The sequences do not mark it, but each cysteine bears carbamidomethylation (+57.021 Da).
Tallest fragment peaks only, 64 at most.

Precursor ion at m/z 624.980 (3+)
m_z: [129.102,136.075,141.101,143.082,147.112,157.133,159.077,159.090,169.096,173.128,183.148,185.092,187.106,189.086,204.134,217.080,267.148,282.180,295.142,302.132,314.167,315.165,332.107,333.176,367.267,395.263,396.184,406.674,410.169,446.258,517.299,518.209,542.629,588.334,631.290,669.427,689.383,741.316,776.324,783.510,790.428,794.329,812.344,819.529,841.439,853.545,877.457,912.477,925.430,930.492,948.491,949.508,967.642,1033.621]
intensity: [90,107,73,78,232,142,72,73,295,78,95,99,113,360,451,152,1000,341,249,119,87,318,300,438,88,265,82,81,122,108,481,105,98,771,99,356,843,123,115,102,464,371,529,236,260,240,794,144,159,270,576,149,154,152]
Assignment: FFDTTEALASTTAAIEGK
Estimated confidence: 0.99
Modifications: none
Formula: C83H129N19O30
Theoretical neutral mass: 1871.9153 Da
Explained intensity: 68%
Measured neutral mass: 1871.918 Da
Order not shown by the fragments: T4-E6
Fragment ions: 129.102 y1-H2O; 143.082 AA internal; 147.112 y1; 159.077 AS internal; 187.106 y2-NH3; 189.086 ST internal; 204.134 y2; 217.080 DT internal; 267.148 a2; 295.142 b2; 302.132 TEA internal; 314.167 EAL internal; 315.165 y3-H2O; 333.176 y3; 410.169 b3; 446.258 y4; 517.299 y5; 588.334 y6; 689.383 y7; 741.316 b6; 790.428 y8; 794.329 b7-H2O; 812.344 b7; 877.457 y9; 925.430 b8; 930.492 y10-H2O; 948.491 y10

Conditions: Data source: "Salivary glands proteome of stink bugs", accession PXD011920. Comparative proteomics of salivary glands from two phytophagous stink bugs, the invasive brown marmorated stink bug and the native southern green stink bug, to characterise salivary proteins potentially involved in plant-insect interactions. Salivary glands were dissected from mature females of each species and analysed by LC-MS/MS. Conditions of this sample: material: salivary glands (mature females); extract: soluble protein, trypsin digest. Digestion of the proteins employed trypsin. Analysis was carried out on Q Exactive Plus.